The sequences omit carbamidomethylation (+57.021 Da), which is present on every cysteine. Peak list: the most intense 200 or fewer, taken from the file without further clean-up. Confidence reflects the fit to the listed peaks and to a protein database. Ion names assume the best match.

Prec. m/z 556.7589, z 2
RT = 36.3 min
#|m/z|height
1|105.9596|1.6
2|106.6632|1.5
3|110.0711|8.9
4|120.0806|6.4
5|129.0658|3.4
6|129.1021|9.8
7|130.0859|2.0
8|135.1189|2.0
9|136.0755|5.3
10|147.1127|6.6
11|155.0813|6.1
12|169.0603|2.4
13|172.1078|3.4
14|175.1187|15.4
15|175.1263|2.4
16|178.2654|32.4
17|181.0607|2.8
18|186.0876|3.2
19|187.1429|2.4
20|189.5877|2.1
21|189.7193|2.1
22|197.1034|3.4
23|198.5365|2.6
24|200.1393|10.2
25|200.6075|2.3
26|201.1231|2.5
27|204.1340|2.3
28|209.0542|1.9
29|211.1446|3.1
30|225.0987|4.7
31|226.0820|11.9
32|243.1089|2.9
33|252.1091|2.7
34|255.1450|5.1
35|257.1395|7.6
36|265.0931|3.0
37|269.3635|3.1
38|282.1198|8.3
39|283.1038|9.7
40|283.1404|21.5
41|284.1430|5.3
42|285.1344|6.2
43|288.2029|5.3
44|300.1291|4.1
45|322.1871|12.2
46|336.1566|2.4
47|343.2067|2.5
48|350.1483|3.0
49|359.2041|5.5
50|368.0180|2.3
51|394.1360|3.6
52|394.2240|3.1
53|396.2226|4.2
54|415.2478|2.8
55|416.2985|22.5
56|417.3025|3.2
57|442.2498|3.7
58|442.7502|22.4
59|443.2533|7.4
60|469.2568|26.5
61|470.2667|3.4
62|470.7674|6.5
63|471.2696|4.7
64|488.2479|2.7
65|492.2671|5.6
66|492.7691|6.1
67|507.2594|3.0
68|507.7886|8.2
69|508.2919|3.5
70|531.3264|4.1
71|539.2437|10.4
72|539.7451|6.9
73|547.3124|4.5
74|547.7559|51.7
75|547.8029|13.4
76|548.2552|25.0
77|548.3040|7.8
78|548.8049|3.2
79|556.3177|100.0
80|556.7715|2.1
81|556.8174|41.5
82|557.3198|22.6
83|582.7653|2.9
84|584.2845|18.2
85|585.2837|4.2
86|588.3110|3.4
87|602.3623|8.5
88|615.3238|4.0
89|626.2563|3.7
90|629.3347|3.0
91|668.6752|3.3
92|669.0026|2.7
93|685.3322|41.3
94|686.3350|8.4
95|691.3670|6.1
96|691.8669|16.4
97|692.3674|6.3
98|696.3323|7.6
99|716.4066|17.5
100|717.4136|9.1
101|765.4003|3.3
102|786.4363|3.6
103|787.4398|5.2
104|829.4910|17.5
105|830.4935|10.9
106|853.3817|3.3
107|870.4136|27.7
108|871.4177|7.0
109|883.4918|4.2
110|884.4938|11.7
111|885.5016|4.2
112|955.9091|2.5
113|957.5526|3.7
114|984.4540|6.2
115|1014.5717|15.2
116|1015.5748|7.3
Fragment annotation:
120.08,immonium F
175.12,y1+
225.10,b2-H2O+
226.08,b2-NH3+
243.11,b2+
282.12,b3-H2O+
283.10,b3-NH3+
300.13,b3+
322.19,y2+
469.26,y3+
547.76,prec-H2O++
548.26,prec-H2O++ iso1
584.28,y4+
585.28,y4+ iso1
626.26,b6-H2O+
685.33,y5+
686.34,y5+ iso1
853.38,y7-NH3+
870.41,y7+
871.42,y7+ iso1
984.45,y8+
Interpretation: QNGQTDFFR
Confidence: 0.99
Elemental formula: C48H69N15O16
Theoretical neutral mass: 1111.5047 Da
Matched intensity: 29%
Bond coverage: 8 of 8
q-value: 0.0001
Protein match: Tenascin-R (TNR, A0A096NDK5)
Precursor neutral mass: 1111.503 Da
Order not shown by the fragments: none

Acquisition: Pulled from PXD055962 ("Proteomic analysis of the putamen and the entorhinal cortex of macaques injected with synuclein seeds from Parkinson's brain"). Recorded for this sample: organism: Papio (baboon). The protease used was trypsin. Run on Orbitrap Fusion Lumos, fragmented with HCD.